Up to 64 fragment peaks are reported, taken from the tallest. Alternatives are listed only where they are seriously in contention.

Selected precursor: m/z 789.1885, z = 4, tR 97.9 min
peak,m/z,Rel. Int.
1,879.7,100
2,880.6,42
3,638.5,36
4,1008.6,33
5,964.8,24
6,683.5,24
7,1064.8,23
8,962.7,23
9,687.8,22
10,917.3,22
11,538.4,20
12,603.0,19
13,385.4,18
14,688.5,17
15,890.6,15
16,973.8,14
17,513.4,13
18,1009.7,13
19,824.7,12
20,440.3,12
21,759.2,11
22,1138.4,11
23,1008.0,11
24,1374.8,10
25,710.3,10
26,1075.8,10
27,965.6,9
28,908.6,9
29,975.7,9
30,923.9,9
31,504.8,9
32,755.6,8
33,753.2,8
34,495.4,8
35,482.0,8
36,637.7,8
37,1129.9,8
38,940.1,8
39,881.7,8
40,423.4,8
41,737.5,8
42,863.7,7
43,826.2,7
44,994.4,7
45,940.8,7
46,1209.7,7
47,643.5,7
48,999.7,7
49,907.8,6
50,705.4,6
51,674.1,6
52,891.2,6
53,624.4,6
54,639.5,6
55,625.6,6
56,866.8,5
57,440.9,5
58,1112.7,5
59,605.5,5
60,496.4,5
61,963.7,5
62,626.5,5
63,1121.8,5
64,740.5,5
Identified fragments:
- y3, 385.4
- y4, 513.4
- y6, 683.5
- y8, 879.7
- y8^2+, 440.3
- y9, 1008.6
- y9^2+, 504.8
- y10, 1121.8
- y15^2+, 826.2
- y16^2+, 890.6
- y17^2+, 940.1
- y18^2+, 975.7
- b4, 705.4
- b6, 863.7
- b7, 962.7
- b7^2+, 482.0
- b8, 1075.8
- b8^2+, 538.4
- b9^2+, 603.0
- b10^2+, 638.5
- b11, 1374.8
- b15^2+, 917.3
- b16^2+, 973.8
- b19^2+, 1138.4
- y4-H2O, 495.4
- b16-H2O^2+, 964.8
- b18-H2O^2+, 1064.8
- y8 isotope, 880.6
- b7 isotope, 963.7
- y9 isotope, 1009.7
Peptide candidates:
* [iTRAQ8plex]-SELASAVLEAVENNTLSIEPVGLQPIR (99%)
Modifications: an iTRAQ 8-plex tag on the N-terminus
Elemental formula: C131[13C]7H233N36[15N]O46
Theoretical neutral mass: 3152.7236 Da
Error: +0.4 ppm
Neutral mass: 3152.725 Da

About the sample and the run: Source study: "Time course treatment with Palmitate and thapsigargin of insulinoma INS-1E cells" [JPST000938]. Sampled organism(s): Rattus rattus. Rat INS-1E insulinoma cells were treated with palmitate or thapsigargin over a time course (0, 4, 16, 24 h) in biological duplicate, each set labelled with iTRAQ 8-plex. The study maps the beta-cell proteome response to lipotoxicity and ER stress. Conditions of this sample: material: INS-1E insulinoma cells; strain: INS-1E. Peptides were generated by digestion with trypsin. Acquisition details: instrument LTQ Orbitrap Velos, fragmentation CID. Low-resolution MS/MS; allow 0.5 m/z on fragment masses.